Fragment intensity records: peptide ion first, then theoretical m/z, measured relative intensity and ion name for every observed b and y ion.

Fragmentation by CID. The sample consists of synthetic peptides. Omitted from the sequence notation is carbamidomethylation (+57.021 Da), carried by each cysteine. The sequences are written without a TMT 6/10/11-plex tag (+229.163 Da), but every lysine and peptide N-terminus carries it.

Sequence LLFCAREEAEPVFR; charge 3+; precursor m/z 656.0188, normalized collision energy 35
```
mz[322.187]=20 y2
mz[343.254]=70 b1
mz[456.338]=80 b2
mz[495.791]=110 b6++
mz[518.309]=529 y4
mz[560.313]=60 b7++
mz[602.309]=40 y10++
mz[603.407]=80 b3
mz[624.834]=180 b8++
mz[647.351]=20 y5
mz[660.353]=40 b9++
mz[682.325]=20 y11++
mz[718.388]=170 y6
mz[724.874]=999 b10++
mz[755.859]=60 y12++
mz[763.437]=60 b4
mz[773.400]=220 b11++
mz[812.401]=110 y13++
mz[822.935]=270 b12++
mz[834.474]=40 b5
mz[847.431]=70 y7
mz[896.469]=250 b13++
mz[976.473]=80 y8
mz[1448.740]=20 b10
```

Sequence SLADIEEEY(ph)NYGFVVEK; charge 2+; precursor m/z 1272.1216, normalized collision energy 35
```
mz[376.276]=130 y1
mz[430.286]=90 b2
mz[501.323]=160 b3
mz[505.318]=290 y2
mz[604.387]=370 y3
mz[616.350]=999 b4
mz[703.455]=250 y4
mz[714.344]=20 y9++
mz[729.434]=420 b5
mz[843.387]=30 y11++
mz[850.524]=150 y5
mz[858.477]=390 b6
mz[907.545]=529 y6
mz[964.450]=50 y13++
mz[987.520]=350 b7
mz[1021.964]=10 y14++
mz[1057.482]=30 y15++
mz[1070.608]=270 y7
mz[1114.024]=30 y16++
mz[1116.562]=340 b8
mz[1184.651]=310 y8
mz[1359.592]=170 b9
mz[1427.681]=220 y9
mz[1473.635]=170 b10
mz[1556.724]=70 y10
mz[1636.698]=250 b11
mz[1685.766]=20 y11
mz[1693.720]=90 b12
mz[1814.809]=60 y12
mz[1840.788]=140 b13
mz[1927.893]=480 y13
mz[1939.856]=230 b14
```

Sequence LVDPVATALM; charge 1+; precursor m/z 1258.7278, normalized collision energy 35
```
mz[442.323]=80 b2
mz[557.350]=999 b3
mz[654.402]=40 b4
mz[702.385]=40 y7
mz[753.471]=220 b5
mz[817.412]=10 y8
mz[824.508]=260 b6
mz[925.556]=240 b7
mz[996.593]=519 b8
mz[1109.677]=889 b9
```

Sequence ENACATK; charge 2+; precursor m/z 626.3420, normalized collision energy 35
```
mz[354.699]=50 y4++
mz[359.213]=529 b1
mz[376.276]=360 y1
mz[390.218]=20 y5++
mz[447.239]=60 y6++
mz[473.256]=639 b2
mz[477.323]=310 y2
mz[544.293]=450 b3
mz[548.361]=999 y3
mz[704.323]=400 b4
mz[708.391]=569 y4
mz[775.361]=290 b5
mz[779.428]=410 y5
mz[876.408]=370 b6
mz[893.471]=949 y6
```

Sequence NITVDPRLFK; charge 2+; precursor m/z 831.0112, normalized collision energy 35
```
mz[344.213]=10 b1
mz[376.276]=20 y1
mz[445.295]=80 y5++
mz[457.297]=20 b2
mz[558.345]=20 b3
mz[636.428]=10 y3
mz[657.413]=10 b4
mz[772.440]=999 b5
mz[889.582]=999 y5
mz[1204.725]=10 y8
```

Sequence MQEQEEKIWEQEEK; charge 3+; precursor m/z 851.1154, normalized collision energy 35
```
mz[361.211]=110 b1
mz[376.276]=220 y1
mz[489.269]=110 b2
mz[505.318]=270 y2
mz[618.312]=250 b3
mz[634.361]=200 y3
mz[681.360]=909 b7++
mz[737.902]=999 b8++
mz[746.370]=180 b4
mz[762.419]=370 y4
mz[774.445]=519 y8++
mz[830.942]=539 b9++
mz[838.967]=140 y9++
mz[875.413]=240 b5
mz[891.462]=340 y5
mz[895.463]=889 b10++
mz[903.488]=130 y10++
mz[959.493]=500 b11++
mz[967.517]=240 y11++
mz[1004.456]=260 b6
mz[1024.014]=509 b12++
mz[1032.038]=190 y12++
mz[1077.541]=659 y6
mz[1088.535]=340 b13++
mz[1096.068]=280 y13++
mz[1190.625]=410 y7
mz[1361.714]=40 b7
mz[1474.798]=40 b8
mz[1547.883]=10 y8
mz[1660.877]=10 b9
mz[1789.919]=20 b10
```

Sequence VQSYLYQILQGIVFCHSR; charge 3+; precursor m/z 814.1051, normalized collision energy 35
```
mz[262.151]=38 y2
mz[329.239]=58 b1
mz[353.658]=38 y5++
mz[399.210]=115 y3
mz[403.192]=38 y6++
mz[457.297]=115 b2
mz[459.734]=38 y7++
mz[488.245]=307 y8++
mz[544.329]=173 b3
mz[552.274]=77 y9++
mz[559.241]=346 y4
mz[608.816]=173 y10++
mz[665.358]=115 y11++
mz[706.309]=768 y5
mz[707.393]=730 b4
mz[729.388]=115 y12++
mz[805.377]=961 y6
mz[820.477]=845 b5
mz[867.461]=58 y14++
mz[918.461]=211 y7
mz[948.993]=19 y15++
mz[975.483]=999 y8
mz[983.540]=231 b6
mz[992.509]=38 y16++
mz[1056.538]=77 y17++
mz[1090.082]=730 b16++
mz[1103.542]=557 y9
mz[1111.599]=596 b7
mz[1133.598]=134 b17++
mz[1216.625]=365 y10
mz[1224.683]=327 b8
mz[1329.710]=77 y11
mz[1337.767]=192 b9
mz[1465.825]=38 b10
mz[1522.847]=19 b11
mz[1635.931]=19 b12
```

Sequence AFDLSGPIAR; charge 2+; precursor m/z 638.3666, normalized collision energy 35
```
mz[301.207]=100 b1
mz[448.276]=70 b2
mz[456.293]=40 y4
mz[513.314]=70 y5
mz[563.303]=999 b3
mz[600.346]=90 y6
mz[676.387]=90 b4
mz[713.430]=879 y7
mz[763.419]=100 b5
mz[820.440]=210 b6
mz[828.457]=80 y8
mz[917.493]=10 b7
mz[975.526]=130 y9
mz[1030.577]=80 b8
mz[1101.614]=90 b9
```

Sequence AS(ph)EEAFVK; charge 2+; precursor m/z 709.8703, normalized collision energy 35
```
mz[301.207]=250 b1
mz[376.276]=859 y1
mz[468.206]=180 b2
mz[475.344]=480 y2
mz[476.271]=90 y6++
mz[559.770]=10 y7++
mz[597.248]=160 b3
mz[622.413]=669 y3
mz[693.450]=999 y4
mz[726.291]=350 b4
mz[797.328]=370 b5
mz[822.492]=589 y5
mz[944.396]=320 b6
mz[951.535]=949 y6
mz[1043.465]=460 b7
mz[1118.533]=70 y7
```

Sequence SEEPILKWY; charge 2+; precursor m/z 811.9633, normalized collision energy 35
```
mz[317.202]=70 b1
mz[446.245]=270 b2
mz[575.287]=509 b3
mz[628.387]=999 b7++
mz[653.866]=10 y8++
mz[672.340]=60 b4
mz[721.426]=519 b8++
mz[725.418]=230 y3
mz[785.424]=160 b5
mz[838.502]=170 y4
mz[898.508]=200 b6
mz[951.586]=40 y5
mz[1048.639]=809 y6
mz[1177.682]=200 y7
mz[1255.766]=20 b7
mz[1306.724]=90 y8
```

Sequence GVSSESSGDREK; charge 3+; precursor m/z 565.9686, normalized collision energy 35
```
mz[188.642]=11 y1++
mz[287.192]=67 b1
mz[331.213]=588 y3++
mz[376.276]=355 y1
mz[386.260]=144 b2
mz[388.727]=22 y4++
mz[417.238]=55 y5++
mz[473.292]=133 b3
mz[504.270]=999 y7++
mz[505.318]=355 y2
mz[596.294]=178 b10++
mz[612.307]=44 y9++
mz[655.823]=178 y10++
mz[660.815]=100 b11++
mz[661.419]=155 y3
mz[689.367]=544 b5
mz[705.357]=122 y11++
mz[776.399]=100 b6
mz[833.468]=22 y5
mz[863.431]=67 b7
mz[920.500]=44 y6
mz[1007.532]=11 y7
mz[1035.479]=255 b9
```

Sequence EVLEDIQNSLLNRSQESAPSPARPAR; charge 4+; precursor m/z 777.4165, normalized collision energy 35
```
mz[334.204]=34 y6++
mz[343.209]=79 y3
mz[359.213]=90 b1
mz[377.720]=11 y7++
mz[426.246]=202 y8++
mz[458.281]=123 b2
mz[461.764]=45 y9++
mz[503.934]=22 y14+++
mz[505.281]=370 y10++
mz[541.948]=22 y15+++
mz[569.802]=22 y11++
mz[570.347]=22 y5
mz[571.365]=168 b3
mz[617.338]=34 y17+++
mz[633.831]=22 y12++
mz[646.349]=56 y18+++
mz[667.400]=79 y6
mz[677.347]=180 y13++
mz[684.363]=79 y19+++
mz[700.408]=180 b4
mz[727.049]=123 y20+++
mz[754.432]=79 y7
mz[755.398]=168 y14++
mz[764.744]=853 y21+++
mz[803.086]=157 y22+++
mz[812.419]=34 y15++
mz[815.435]=999 b5
mz[851.485]=180 y8
mz[868.961]=79 y16++
mz[877.486]=101 b13++
mz[883.795]=236 y24+++
mz[916.818]=180 y25+++
mz[921.002]=79 b14++
mz[922.522]=157 y9
mz[925.503]=45 y17++
mz[928.519]=247 b6
mz[954.503]=45 b24+++
mz[969.019]=213 y18++
mz[978.182]=438 b25+++
mz[1009.554]=56 y10
mz[1026.041]=56 y19++
mz[1049.552]=236 b16++
mz[1056.578]=101 b7
mz[1090.070]=22 y20++
mz[1093.068]=135 b17++
mz[1128.587]=258 b18++
mz[1138.596]=22 y11
mz[1170.620]=45 b8
mz[1204.125]=22 y22++
mz[1220.630]=34 b20++
mz[1257.652]=22 b9
mz[1269.156]=22 b21++
mz[1304.674]=22 b22++
mz[1325.189]=11 y24++
mz[1353.687]=11 y13
mz[1370.736]=22 b10
mz[1374.723]=22 y25++
```

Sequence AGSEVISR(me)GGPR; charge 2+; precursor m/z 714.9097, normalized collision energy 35
```
mz[272.172]=90 y2
mz[301.207]=210 b1
mz[322.185]=20 y6++
mz[329.193]=130 y3
mz[358.229]=150 b2
mz[378.727]=30 y7++
mz[386.215]=420 y4
mz[428.262]=180 y8++
mz[445.261]=210 b3
mz[492.783]=40 y9++
mz[522.306]=180 b8++
mz[536.299]=100 y10++
mz[550.817]=150 b9++
mz[556.331]=340 y5
mz[564.810]=220 y11++
mz[574.303]=879 b4
mz[579.327]=200 b10++
mz[627.854]=999 b11++
mz[643.363]=290 y6
mz[673.372]=719 b5
mz[756.448]=110 y7
mz[786.456]=559 b6
mz[855.516]=509 y8
mz[873.488]=240 b7
mz[984.559]=90 y9
mz[1043.605]=260 b8
mz[1071.591]=60 y10
mz[1100.626]=100 b9
mz[1128.612]=100 y11
mz[1157.648]=120 b10
mz[1254.700]=250 b11
```

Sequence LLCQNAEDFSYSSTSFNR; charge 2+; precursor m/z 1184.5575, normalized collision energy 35
```
mz[343.254]=92 b1
mz[436.230]=31 y3
mz[456.338]=224 b2
mz[523.262]=82 y4
mz[524.738]=31 y9++
mz[598.273]=10 y10++
mz[616.369]=163 b3
mz[624.310]=92 y5
mz[655.786]=10 y11++
mz[711.342]=173 y6
mz[744.428]=194 b4
mz[755.826]=10 y13++
mz[798.374]=336 y7
mz[812.847]=31 y14++
mz[858.471]=357 b5
mz[876.877]=20 y15++
mz[929.508]=214 b6
mz[956.892]=31 y16++
mz[961.437]=173 y8
mz[1013.434]=31 y17++
mz[1048.469]=296 y9
mz[1058.550]=357 b7
mz[1173.577]=438 b8
mz[1195.538]=999 y10
mz[1310.565]=296 y11
mz[1320.646]=204 b9
mz[1407.678]=133 b10
mz[1439.607]=133 y12
mz[1510.645]=153 y13
mz[1570.741]=92 b11
mz[1624.687]=133 y14
mz[1657.773]=51 b12
mz[1744.805]=20 b13
mz[1752.746]=51 y15
mz[1845.853]=20 b14
mz[1912.777]=133 y16
mz[1932.885]=10 b15
```